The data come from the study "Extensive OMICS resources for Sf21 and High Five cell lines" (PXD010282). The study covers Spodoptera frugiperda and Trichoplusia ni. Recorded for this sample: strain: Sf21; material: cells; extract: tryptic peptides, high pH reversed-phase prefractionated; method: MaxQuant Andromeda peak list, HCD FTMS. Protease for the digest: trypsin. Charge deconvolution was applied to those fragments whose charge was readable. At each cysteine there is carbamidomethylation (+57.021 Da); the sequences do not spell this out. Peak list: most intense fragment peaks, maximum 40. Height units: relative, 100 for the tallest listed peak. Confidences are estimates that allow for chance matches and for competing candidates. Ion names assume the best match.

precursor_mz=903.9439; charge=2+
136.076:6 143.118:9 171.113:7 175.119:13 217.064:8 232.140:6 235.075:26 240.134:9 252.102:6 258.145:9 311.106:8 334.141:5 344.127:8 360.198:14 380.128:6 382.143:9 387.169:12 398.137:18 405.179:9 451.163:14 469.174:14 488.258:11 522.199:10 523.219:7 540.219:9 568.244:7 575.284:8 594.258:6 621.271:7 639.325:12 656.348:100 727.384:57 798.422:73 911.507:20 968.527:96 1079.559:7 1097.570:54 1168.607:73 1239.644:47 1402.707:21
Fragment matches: {"y1": 175.119, "y2": 232.140, "y4": 360.198, "y6": 488.258, "y8": 656.348, "y9": 727.384, "y10": 798.422, "y11": 911.507, "y12": 968.527, "y13": 1097.570, "y14": 1168.607, "y15": 1239.644, "y16": 1402.707, "b2": 171.113, "b3": 258.145, "b4": 405.179, "b5": 568.244, "y8-NH3": 639.325, "y13-H2O": 1079.559, "b3-H2O": 240.134, "b4-H2O": 387.169, "b6-CH4SO": 575.284, "b6-H2O": 621.271, "a2": 143.118, "internal SM[+15.9949]-H2O": 217.064, "internal SM[+15.9949]": 235.075, "internal M[+15.9949]Y": 311.106, "internal VSM[+15.9949]": 334.141, "internal SM[+15.9949]Y-H2O": 380.128, "internal M[+15.9949]YA": 382.143, "internal SM[+15.9949]Y": 398.137, "internal SM[+15.9949]YA": 469.174, "immonium Y": 136.076}
Ranked matches:
  AVSM[+15.9949]YAAEGLAAPAGAGAGR (confident)
Chemical formula: C76H123N23O26S
Calculated monoisotopic mass: 1805.8730 Da
Error: +0.1 ppm
Backbone bonds with an ion: 15 of 19
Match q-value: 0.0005
Measured neutral mass: 1805.873 Da
Order not shown by the fragments: A1-V2, P13-A14, G15-A16, G17-A18